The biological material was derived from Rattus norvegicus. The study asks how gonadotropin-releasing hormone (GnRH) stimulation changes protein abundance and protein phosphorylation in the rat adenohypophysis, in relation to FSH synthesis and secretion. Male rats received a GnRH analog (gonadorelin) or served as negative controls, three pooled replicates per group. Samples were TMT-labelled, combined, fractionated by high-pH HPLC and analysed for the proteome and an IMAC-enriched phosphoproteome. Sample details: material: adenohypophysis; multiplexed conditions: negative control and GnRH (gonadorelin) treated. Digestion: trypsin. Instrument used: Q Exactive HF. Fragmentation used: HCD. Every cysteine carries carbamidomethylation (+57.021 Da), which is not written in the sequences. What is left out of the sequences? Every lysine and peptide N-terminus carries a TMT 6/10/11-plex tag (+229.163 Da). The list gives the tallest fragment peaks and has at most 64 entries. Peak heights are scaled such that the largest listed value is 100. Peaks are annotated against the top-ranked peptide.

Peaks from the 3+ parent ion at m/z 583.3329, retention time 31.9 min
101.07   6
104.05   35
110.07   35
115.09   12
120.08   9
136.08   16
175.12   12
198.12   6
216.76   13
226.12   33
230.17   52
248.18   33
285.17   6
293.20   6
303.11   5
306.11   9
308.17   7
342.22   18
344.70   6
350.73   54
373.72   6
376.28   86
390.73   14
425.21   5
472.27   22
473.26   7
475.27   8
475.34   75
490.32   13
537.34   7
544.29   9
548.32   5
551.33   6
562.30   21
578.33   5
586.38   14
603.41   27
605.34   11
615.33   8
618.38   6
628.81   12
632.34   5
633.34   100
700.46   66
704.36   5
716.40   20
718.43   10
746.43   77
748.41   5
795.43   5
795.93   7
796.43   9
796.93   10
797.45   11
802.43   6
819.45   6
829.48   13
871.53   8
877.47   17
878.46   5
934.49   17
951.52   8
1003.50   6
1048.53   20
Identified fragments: 376.28 = y1; 475.34 = y2; 603.41 = y3; 700.46 = y4; 350.73 = y4^2; 871.53 = y6; 716.40 = y12^2; 475.27 = b3; 562.30 = b4; 633.34 = b5; 746.43 = b6; 877.47 = b7; 934.49 = b8; 1048.53 = b9; 586.38 = y3-NH3; 342.22 = y4-NH3^2; 544.29 = b4-H2O; 615.33 = b5-H2O; 198.12 = internal-PQ-CO; 226.12 = internal-PQ; 101.07 = immonium Q; 104.05 = immonium M; 230.17 = cleaved tag
Leading candidate: SSASAIMGNPQVK 99%
Calculated monoisotopic mass: 1746.9704 Da
Precursor error: +3.7 ppm
Intensity explained: 66%
Backbone bonds with an ion: 11 of 12
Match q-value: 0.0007
Organism: Rattus norvegicus
Measured neutral mass: 1746.977 Da
Peptide ends: one end was not made by the enzyme